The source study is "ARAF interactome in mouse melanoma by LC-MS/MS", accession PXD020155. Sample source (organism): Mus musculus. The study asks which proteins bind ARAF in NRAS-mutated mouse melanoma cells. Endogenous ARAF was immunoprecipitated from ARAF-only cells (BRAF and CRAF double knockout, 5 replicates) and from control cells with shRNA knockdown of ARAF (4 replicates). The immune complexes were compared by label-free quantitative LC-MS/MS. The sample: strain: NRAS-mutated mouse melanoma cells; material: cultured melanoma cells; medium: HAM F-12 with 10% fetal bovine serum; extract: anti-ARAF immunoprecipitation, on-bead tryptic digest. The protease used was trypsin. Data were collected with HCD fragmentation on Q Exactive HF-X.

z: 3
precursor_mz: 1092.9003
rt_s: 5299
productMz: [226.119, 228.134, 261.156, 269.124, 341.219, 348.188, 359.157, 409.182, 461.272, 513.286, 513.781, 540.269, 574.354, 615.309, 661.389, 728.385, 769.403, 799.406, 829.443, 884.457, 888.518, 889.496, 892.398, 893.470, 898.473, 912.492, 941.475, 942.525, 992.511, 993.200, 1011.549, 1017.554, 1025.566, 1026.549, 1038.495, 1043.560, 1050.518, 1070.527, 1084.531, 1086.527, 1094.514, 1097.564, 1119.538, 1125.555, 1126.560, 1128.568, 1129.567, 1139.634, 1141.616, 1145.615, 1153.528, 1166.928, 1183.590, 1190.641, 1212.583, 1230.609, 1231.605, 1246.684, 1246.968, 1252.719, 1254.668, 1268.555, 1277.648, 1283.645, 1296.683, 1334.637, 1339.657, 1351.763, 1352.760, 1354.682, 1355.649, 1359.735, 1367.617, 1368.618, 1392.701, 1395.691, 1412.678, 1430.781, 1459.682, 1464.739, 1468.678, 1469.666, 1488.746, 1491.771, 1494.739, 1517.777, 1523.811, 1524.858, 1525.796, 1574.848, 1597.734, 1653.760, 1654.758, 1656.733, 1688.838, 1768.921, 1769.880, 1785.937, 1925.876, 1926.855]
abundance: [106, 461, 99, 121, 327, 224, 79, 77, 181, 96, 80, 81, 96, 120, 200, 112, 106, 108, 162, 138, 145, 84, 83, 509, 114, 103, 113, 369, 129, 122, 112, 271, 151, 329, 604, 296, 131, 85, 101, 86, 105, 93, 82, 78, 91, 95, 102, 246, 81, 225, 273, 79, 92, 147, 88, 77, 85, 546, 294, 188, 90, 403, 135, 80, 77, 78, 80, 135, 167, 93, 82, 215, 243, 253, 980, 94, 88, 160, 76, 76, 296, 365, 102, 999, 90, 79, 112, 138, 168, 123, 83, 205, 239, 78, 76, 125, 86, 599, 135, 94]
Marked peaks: 261.16 y2 +NK, 348.19 y3 +S, 461.27 y4 +L, 574.35 y5 +L, 661.39 y6 +S, 888.52 y8 +NL, 1017.55 y9 +E, 1145.62 y10 +Q, 1359.74 y12 +LT, 1430.78 y13 +A, 1574.85 y15 +GS, 1785.94 y17 +PN, 893.47 y17^2, 615.31 b5, 728.39 b6 +L, 829.44 b7 +T, 942.53 b8 +L, 1043.56 b9 +T, 1190.64 b10 +F, 1392.70 b12 +SD, 1491.77 b13 +V, 1768.92 y17-17, 884.46 y17-18^2, 1025.57 b9-18, 1026.55 b9-17, 513.29 b9-18^2, 513.78 b9-17^2, 228.13 internal NL, 269.12 internal PNG, 359.16 internal TQE
Rank 1: IRTEDLTLTFSDVPNGSALTQENLSLLSNK (0.99)
Theoretical neutral mass: 3275.6885 Da; Mass error: -2.9 ppm; Intensity explained: 44%; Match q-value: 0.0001; Source protein: Roquin-1 (Rc3h1, Q4VGL6); Taxon: Mus musculus